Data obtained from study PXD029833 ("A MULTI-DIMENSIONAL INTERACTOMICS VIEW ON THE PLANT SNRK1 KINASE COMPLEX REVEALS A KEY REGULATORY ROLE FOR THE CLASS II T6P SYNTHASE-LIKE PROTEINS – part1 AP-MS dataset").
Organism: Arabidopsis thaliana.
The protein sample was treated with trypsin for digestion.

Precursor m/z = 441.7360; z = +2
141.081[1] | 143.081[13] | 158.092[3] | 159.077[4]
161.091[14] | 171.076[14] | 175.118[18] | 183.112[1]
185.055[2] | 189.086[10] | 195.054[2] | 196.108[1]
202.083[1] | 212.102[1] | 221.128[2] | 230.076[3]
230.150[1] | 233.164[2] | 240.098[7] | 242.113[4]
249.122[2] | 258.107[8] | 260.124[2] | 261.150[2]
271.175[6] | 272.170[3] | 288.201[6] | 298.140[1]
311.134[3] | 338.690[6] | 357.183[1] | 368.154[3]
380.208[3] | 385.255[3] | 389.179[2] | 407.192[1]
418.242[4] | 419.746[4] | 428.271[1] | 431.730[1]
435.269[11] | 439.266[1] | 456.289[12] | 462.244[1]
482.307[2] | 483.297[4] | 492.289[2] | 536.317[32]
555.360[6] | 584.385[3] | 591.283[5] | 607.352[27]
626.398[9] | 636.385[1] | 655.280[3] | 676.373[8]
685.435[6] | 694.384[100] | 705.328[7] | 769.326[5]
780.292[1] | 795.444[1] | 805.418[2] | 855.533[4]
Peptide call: STSATFLR
ID confidence: high
PTMs: none | Precursor error: -3.7 ppm | Explained intensity: 67% | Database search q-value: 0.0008 | Observed mass: 881.457 Da | Peptide ends: one end was not made by the enzyme | Residues whose order the peaks leave open: S1-T2
Assignments:
y1-NH3	158.092
internal SA	159.077
a2	161.091
b2-H2O	171.076
y1	175.118
b2	189.086
internal TF-CO	221.128
internal TSA-H2O	242.113
internal TF	249.122
b3-H2O	258.107
internal TSA	260.124
y2-NH3	271.175
y2	288.201
y6-H2O++	338.690
internal SATF	407.192
y3-NH3	418.242
y3	435.269
y4	536.317
y5	607.352
y6-H2O	676.373
y6	694.384